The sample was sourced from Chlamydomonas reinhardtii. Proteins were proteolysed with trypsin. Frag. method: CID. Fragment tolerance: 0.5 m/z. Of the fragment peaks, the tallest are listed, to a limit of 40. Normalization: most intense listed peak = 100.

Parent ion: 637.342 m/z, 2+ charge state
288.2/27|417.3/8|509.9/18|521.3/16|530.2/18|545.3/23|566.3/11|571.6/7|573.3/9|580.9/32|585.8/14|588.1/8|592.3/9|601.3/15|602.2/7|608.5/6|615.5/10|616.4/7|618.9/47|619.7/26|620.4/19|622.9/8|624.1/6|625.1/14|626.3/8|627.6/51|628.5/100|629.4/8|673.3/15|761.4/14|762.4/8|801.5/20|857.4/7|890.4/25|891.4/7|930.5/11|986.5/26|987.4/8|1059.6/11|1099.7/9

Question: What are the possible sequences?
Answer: {"LTEEQKQEIR": "99%"}

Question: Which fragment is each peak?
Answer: precursor-H2O 2+ 628.5, y9 2+ 580.9, y2 288.2, b8 986.5, y4 545.3, y6 801.5, y8 2+ 530.2, y8-H2O 2+ 521.3, y5 673.3, b5 601.3, y7 930.5, y8 1059.6, a5 573.3, b9 1099.7, b8 13C 987.4, y3 417.3, b7 857.4, b5 13C 602.2

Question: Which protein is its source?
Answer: Caltractin (P05434), residues 22 to 31.

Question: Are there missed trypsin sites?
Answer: No cut occurred after K6, so the count is 1.

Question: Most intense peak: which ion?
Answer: The signal at m/z 628.5 corresponds to precursor-H2O 2+, namely the whole peptide after loss of water.